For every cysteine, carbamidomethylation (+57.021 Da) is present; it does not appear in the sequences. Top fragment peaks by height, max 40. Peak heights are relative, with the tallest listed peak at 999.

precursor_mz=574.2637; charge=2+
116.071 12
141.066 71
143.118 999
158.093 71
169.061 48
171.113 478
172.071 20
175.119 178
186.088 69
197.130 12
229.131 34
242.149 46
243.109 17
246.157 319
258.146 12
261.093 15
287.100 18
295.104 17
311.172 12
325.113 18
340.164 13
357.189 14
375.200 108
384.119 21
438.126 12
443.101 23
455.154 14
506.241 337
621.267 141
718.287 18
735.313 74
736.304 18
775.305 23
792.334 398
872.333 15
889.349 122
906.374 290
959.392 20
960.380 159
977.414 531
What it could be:
  AVANGNDMEAR (0.99)
Formula: C44H74N16O18S
Calculated monoisotopic mass: 1146.5088 Da
Backbone bonds with an ion: 9 of 10
Measured neutral mass: 1146.513 Da
Residues whose order the peaks leave open: A1-V2
Fragment assignments:
175.119 y1
246.157 y2
375.200 y3
506.241 y4
621.267 y5
735.313 y6
792.334 y7
906.374 y8
977.414 y9
171.113 b2
242.149 b3
158.093 y1-NH3
229.131 y2-NH3
357.189 y3-H2O
718.287 y6-NH3
775.305 y7-NH3
889.349 y8-NH3
960.380 y9-NH3
143.118 a2
172.071 NG internal
186.088 AN internal
243.109 ANG internal
261.093 ME internal
287.100 GND internal

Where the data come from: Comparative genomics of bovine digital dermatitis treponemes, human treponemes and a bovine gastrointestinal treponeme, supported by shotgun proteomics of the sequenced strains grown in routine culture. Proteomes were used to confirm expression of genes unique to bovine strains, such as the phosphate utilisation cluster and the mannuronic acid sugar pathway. Sample details: organism: Treponema sp. T19; material: cell pellet. Digestion of the proteins employed trypsin. Mass spectrometer: Q Exactive.